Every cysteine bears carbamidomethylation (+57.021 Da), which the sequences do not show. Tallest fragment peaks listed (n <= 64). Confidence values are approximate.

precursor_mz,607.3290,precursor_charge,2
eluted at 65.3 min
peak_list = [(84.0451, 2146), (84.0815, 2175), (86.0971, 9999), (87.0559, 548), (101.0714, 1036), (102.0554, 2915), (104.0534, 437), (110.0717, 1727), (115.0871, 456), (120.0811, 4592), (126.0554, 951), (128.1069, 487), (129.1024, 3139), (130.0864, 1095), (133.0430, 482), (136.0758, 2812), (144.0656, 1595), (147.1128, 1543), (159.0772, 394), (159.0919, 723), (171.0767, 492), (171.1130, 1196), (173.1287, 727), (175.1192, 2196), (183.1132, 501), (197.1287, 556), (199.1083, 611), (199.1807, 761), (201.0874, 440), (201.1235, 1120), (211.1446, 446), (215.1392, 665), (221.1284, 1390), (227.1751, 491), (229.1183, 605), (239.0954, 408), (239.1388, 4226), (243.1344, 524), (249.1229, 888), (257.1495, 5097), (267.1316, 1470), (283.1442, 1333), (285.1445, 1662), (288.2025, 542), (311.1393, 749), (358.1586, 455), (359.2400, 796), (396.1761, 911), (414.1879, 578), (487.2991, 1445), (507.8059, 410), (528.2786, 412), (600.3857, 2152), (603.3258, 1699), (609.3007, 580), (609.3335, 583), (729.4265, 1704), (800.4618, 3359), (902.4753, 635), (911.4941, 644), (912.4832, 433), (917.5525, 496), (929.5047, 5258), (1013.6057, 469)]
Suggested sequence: (ac)-EIEAEIQALR
Match probability: 0.55
Alternatives: other (prob. 0.45)
Measured neutral mass: 1212.643 Da
Assignments: 84.0451 [imm(E-18)]; 86.0971 [imm(L/I)]; 101.0714 [imm(Q)]; 102.0554 [imm(E)]; 144.0656 [a1]; 175.1192 [y1]; 201.0874 [int EA]; 215.1392 [int IE-28]; 243.1344 [int IE]; 257.1495 [a2]; 267.1316 [b2-18]; 285.1445 [b2]; 288.2025 [y2]; 359.2400 [y3]; 396.1761 [b3-18]; 414.1879 [b3]; 487.2991 [y4]; 600.3857 [y5]; 729.4265 [y6]; 800.4618 [y7]; 911.4941 [y8-18]; 912.4832 [y8-17]; 929.5047 [y8]

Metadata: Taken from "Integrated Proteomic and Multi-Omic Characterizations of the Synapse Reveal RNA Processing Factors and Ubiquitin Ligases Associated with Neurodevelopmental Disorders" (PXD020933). Species listed for the study: Homo sapiens and Mus musculus. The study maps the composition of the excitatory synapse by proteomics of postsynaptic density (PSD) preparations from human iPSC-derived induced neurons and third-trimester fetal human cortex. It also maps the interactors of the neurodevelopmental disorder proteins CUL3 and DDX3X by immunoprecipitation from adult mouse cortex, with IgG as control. Sample conditions: strain: hiPSC-derived induced neurons; material: induced neurons; time: 3 weeks; extract: postsynaptic density fraction. The digesting enzyme was trypsin. The fragmentation method was HCD, and the measurements were made on Q Exactive.